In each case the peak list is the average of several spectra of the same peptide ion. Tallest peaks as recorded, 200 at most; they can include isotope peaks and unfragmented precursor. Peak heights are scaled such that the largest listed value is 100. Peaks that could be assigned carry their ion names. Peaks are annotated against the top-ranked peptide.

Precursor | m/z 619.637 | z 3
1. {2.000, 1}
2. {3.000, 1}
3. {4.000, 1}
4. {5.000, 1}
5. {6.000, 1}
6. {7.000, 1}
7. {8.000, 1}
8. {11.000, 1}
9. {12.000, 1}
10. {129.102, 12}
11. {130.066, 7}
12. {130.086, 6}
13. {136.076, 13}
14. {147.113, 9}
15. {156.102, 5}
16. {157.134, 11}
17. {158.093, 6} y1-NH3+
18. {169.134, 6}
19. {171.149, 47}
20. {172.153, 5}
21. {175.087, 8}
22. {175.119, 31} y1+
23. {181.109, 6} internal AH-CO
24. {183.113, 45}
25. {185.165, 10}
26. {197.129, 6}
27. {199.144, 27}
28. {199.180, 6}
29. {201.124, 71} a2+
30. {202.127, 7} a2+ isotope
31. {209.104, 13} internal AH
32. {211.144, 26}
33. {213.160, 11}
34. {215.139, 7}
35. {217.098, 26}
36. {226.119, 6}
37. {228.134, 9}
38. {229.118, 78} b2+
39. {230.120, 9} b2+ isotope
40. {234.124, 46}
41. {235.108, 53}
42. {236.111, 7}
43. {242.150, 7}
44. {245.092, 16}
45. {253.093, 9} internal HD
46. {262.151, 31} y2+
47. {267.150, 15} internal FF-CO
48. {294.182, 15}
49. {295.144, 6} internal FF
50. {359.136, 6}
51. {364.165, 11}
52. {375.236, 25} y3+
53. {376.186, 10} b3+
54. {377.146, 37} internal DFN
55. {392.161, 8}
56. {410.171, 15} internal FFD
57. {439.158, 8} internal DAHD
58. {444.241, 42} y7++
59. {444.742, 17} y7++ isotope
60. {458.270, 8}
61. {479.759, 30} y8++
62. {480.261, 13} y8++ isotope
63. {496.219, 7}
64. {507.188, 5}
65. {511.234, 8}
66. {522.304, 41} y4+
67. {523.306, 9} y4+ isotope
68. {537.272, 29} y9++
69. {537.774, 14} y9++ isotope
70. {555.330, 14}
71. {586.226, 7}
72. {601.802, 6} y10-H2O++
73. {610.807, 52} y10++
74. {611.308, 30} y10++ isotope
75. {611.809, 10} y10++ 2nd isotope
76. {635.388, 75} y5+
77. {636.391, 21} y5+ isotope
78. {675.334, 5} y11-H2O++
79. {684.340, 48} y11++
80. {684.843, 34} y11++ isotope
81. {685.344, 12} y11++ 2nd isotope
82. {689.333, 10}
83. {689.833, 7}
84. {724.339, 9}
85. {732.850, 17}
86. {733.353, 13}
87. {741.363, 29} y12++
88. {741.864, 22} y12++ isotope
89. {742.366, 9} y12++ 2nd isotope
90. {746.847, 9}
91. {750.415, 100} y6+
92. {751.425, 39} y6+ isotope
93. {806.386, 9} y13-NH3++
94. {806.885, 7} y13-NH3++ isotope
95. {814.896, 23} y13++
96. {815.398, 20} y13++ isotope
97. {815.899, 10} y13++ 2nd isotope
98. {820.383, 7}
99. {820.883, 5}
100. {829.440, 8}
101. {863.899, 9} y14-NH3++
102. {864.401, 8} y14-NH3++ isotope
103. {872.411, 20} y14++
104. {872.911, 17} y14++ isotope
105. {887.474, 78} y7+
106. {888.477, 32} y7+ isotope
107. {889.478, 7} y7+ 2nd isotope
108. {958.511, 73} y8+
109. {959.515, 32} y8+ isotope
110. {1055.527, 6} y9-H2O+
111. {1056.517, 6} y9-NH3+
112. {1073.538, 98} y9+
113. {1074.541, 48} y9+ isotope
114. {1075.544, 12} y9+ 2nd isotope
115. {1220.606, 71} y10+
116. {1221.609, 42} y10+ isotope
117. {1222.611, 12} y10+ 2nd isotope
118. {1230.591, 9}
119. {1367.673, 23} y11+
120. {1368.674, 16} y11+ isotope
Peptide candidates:
#1 IDFNFFDAHDLFISR 0.99
PTMs: none; Chemical formula: C88H121N21O24; Calculated monoisotopic mass: 1855.8893 Da; Matched intensity: 74%; Bonds covered: 14 of 14; Residues whose order the peaks leave open: none

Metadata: The sample was prepared from Escherichia coli. The peptide ions were fragmented by HCD.